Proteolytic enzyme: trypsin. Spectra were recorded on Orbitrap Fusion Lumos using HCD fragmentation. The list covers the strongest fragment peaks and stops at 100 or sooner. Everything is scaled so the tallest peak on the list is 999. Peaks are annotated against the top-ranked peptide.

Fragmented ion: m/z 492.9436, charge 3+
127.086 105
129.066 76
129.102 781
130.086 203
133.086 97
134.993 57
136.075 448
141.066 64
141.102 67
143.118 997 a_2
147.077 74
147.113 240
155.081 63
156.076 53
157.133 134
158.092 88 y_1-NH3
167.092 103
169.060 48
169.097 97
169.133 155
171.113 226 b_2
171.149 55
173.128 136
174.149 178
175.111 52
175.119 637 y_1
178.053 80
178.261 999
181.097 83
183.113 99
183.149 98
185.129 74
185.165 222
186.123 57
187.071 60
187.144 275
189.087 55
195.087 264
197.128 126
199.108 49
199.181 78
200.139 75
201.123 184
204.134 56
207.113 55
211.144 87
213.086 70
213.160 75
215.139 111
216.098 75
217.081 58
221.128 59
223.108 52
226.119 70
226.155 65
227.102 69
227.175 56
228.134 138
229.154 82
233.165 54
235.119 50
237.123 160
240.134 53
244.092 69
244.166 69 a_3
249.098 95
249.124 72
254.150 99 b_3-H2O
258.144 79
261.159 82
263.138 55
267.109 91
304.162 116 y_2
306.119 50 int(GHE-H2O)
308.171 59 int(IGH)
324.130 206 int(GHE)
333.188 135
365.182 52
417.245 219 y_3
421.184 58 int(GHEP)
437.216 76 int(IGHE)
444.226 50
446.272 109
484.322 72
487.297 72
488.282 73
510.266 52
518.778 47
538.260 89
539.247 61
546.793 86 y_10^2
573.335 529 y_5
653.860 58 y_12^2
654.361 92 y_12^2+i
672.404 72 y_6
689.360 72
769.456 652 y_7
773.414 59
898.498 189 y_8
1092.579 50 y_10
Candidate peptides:
1) GLTIGHEPVGVIER (99%)
Modified residues: none; Calculated monoisotopic mass: 1475.8096 Da; Precursor error: -0.4 ppm; Explained intensity: 34%; Backbone bonds with an ion: 9 of 13; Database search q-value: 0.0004; Stretches of unproven order: G1-L2, T3-I4, G5-H6, G10-V11